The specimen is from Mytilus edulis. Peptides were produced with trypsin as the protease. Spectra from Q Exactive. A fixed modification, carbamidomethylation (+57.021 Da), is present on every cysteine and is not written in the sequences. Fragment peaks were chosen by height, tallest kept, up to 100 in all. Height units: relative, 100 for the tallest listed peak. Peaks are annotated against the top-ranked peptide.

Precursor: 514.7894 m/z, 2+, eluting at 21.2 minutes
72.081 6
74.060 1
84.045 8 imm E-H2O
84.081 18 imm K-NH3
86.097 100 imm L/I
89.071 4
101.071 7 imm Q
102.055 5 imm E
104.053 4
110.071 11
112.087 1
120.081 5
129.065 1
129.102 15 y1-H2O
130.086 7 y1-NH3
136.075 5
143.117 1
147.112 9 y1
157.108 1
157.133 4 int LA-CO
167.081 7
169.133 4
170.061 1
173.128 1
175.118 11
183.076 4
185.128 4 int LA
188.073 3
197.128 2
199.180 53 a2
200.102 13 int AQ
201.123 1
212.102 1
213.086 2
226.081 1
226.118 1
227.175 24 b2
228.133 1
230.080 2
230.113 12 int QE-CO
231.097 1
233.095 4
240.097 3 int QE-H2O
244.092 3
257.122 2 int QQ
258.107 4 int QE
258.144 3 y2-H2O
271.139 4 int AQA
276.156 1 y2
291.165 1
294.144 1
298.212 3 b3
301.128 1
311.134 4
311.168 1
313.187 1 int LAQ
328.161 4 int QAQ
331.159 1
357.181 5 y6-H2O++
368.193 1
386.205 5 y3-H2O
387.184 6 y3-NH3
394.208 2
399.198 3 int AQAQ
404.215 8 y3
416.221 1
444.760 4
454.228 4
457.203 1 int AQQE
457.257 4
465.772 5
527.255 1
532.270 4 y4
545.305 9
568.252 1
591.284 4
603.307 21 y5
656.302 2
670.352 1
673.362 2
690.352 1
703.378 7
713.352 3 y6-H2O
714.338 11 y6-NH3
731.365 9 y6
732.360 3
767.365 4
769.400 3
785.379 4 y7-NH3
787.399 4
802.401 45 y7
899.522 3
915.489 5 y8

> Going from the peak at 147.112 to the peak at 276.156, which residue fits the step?
Observed 129.044, residue mass 129.043, matched to glutamate (E).

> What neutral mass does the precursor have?
Computed: 1027.564 Da. Method: (m/z − 1.00728) × 2.

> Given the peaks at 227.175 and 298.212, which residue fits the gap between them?
Peak-to-peak difference 71.037; matches alanine (A), residue mass 71.037.

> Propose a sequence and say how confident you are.
  LLAQAQQEK [99%]

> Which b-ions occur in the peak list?
b2 and b3.

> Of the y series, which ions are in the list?
y1, y2, y3, y4, y5, y6, y7 and y8.

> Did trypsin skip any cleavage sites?
Missed sites: 0.